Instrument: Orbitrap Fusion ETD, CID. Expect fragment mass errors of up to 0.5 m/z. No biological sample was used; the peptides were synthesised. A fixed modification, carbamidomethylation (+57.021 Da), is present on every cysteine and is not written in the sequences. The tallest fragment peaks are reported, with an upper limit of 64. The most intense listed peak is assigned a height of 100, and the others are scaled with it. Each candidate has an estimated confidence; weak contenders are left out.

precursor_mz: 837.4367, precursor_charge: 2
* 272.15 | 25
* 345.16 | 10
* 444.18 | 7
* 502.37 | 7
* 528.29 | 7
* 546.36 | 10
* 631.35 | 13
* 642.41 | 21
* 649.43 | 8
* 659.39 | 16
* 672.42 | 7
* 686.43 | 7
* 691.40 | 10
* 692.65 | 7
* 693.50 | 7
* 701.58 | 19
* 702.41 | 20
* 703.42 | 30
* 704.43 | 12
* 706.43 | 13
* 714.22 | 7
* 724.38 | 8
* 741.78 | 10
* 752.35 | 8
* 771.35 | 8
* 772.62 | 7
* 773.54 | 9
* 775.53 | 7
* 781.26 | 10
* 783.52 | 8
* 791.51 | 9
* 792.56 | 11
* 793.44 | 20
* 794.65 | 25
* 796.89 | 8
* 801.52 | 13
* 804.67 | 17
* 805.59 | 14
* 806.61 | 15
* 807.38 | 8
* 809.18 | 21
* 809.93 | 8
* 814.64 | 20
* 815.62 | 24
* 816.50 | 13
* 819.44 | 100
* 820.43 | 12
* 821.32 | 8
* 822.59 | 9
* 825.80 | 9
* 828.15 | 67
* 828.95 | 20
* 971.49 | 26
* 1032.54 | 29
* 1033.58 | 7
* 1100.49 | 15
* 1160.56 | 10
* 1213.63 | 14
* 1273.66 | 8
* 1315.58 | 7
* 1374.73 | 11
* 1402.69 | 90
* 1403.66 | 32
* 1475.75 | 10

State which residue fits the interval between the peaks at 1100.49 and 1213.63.
A difference of 113.14 is observed; it matches leucine or isoleucine (L/I), residue mass 113.08.

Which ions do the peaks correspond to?
272.15	y2
642.41	y5
771.35	y6
971.49	y8
1100.49	y9
1213.63	y10
1475.75	y12
703.42	b5
1032.54	b8
1160.56	b9
1273.66	b10
1402.69	b11
345.16	b2-NH3
444.18	b3-NH3
686.43	b5-NH3
546.36	a4
1374.73	a11
828.15	p-H2O 2+
704.43	b5 13C
1033.58	b8 13C
1403.66	b11 13C

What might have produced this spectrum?
[Acetyl]-RYVLEEAEQLEPR
Estimated probability: 0.85
Other contenders: something else, probability 0.15

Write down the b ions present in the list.
b5, b8, b9, b10 and b11.

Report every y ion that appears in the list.
y2, y5, y6, y8, y9, y10 and y12.

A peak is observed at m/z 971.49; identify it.
The ion at m/z 971.49 is y8, corresponding to the last 8 residues (EAEQLEPR), charge 1+.